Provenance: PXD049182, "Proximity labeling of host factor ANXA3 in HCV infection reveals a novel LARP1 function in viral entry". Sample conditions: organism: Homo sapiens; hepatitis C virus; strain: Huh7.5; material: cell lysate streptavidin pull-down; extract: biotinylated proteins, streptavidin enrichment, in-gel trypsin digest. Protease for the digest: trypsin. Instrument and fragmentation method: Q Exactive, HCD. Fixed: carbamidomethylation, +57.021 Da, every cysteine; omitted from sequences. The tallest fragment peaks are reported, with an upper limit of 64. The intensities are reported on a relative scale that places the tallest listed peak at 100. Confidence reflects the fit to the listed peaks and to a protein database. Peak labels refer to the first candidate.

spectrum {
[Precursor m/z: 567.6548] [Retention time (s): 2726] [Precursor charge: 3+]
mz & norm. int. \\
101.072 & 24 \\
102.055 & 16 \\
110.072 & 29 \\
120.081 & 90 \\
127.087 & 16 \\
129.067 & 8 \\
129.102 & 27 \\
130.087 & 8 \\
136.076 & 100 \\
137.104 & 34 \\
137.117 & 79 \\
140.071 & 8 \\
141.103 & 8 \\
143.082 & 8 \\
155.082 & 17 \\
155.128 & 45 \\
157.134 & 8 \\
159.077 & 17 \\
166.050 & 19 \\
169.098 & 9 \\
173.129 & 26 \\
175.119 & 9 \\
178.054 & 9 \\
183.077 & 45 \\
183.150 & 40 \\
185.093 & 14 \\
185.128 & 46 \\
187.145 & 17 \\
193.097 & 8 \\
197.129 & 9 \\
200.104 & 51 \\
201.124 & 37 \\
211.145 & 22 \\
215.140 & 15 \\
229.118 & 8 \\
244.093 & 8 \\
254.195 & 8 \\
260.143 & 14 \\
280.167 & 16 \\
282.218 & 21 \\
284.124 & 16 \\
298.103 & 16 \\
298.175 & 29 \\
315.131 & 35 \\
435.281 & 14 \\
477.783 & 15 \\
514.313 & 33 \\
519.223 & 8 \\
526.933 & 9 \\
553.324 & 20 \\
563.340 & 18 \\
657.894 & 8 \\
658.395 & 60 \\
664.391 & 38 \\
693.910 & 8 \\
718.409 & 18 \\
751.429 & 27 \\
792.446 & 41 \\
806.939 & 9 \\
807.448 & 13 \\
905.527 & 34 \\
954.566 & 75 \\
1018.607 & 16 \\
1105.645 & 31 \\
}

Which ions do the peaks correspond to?
155.128 → y1
435.281 → y4
563.340 → y5
664.391 → y6
792.446 → y7
905.527 → y8
1018.607 → y9
1105.645 → y10
553.324 → y10^2+
658.395 → y12^2+
693.910 → y13^2+
751.429 → y14^2+
200.104 → b2
315.131 → b3
137.117 → y1-H2O
806.939 → y15-NH3^2+
183.077 → b2-NH3
298.103 → b3-NH3
280.167 → internal PLS-H2O
284.124 → internal DAP
298.175 → internal PLS
101.072 → imm Q
807.448 → y15-NH3^2+ 13C

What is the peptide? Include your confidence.
AQDAPLSLLQTQGGR(+10.01)K(+8.01) (confidence 99%)

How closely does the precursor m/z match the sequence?
m/z calculated: 567.6518. Resulting error: +5.3 ppm.

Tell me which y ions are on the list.
y1, y4, y5, y6, y7, y8, y9, y10, y12, y13 and y14.